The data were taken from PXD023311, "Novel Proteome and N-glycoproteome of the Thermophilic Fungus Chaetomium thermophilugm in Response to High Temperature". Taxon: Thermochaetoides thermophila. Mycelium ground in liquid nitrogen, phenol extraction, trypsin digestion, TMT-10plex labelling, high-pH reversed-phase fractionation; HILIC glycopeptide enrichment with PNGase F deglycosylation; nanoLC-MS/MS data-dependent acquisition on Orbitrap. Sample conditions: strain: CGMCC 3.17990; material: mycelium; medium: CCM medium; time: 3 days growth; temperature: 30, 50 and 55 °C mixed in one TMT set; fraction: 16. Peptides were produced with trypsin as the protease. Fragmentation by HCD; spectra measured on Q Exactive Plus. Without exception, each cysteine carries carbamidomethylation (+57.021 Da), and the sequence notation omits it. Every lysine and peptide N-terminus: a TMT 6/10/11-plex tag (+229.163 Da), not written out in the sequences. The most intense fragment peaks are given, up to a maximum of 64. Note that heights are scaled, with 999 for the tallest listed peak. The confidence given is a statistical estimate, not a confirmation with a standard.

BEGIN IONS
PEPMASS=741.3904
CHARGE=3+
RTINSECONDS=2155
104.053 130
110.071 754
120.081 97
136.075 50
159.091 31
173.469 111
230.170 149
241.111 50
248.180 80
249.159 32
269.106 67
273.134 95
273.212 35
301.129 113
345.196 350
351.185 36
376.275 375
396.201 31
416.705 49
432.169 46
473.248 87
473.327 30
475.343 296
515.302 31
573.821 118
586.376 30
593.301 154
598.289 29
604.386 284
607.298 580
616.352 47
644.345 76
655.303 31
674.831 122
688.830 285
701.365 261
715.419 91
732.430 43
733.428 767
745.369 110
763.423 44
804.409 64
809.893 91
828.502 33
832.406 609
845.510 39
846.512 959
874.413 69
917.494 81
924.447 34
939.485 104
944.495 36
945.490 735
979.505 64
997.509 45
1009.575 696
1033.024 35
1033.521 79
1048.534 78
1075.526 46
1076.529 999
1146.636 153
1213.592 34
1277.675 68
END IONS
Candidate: N[+0.9840]GIEGMLMHYIEEVK
Match probability: 0.99
Modified residues: deamidation on N1 | Chemical formula: C93[13C]8H162N20[15N]2O29S2 | Precursor mass error: -1.6 ppm | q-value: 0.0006 | Species: Chaetomium thermophilum | Observed mass: 2221.149 Da
Assigned peaks:
mz,ion
1076.529,b8+
846.512,y5+
733.428,y4+
110.071,immonium H
945.490,b7+
1009.575,y6+
832.406,b6+
607.298,b9++
376.275,y1+
345.196,b1+
475.343,y2+
688.830,b10++
604.386,y3+
701.365,b5+
1146.636,y7+
230.170,cleaved tag
104.053,immonium M
573.821,y7++
301.129,int. HY
745.369,b11++
939.485,y14++
273.134,int. HY-CO
715.419,y4-H2O+
809.893,b12++
917.494,a7+
1048.534,a8+
644.345,b4+
874.413,b13++
1277.675,y8+
269.106,int. MH
804.409,a6+
136.075,immonium Y
241.111,int. MH-CO
616.352,a4+
432.169,int. MHY
1213.592,b9+
828.502,y5-H2O+
515.302,b3+
586.376,y3-H2O+
598.289,b9-H2O++